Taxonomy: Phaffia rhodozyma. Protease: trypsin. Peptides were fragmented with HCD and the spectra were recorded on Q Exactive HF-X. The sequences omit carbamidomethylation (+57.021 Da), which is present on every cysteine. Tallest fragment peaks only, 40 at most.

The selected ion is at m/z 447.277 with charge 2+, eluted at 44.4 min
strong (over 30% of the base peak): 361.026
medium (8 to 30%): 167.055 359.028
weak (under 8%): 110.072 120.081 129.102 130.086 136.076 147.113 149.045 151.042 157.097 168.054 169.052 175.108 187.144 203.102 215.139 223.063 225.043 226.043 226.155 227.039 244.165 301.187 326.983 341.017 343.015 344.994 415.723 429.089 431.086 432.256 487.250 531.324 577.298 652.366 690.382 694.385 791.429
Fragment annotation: 147.113 [y1] | 652.366 [y6] | 129.102 [y1-H2O] | 130.086 [y1-NH3] | 120.081 [imm. F]
Proposed peptide: KITLGSFK
P(correct): 0.90
PTMs: none
Calculated monoisotopic mass: 892.5382 Da
Source protein: rRNA processing protein Rrp5 (A0A0F7SEG1)
Residues: 839-846
Observed mass: 892.539 Da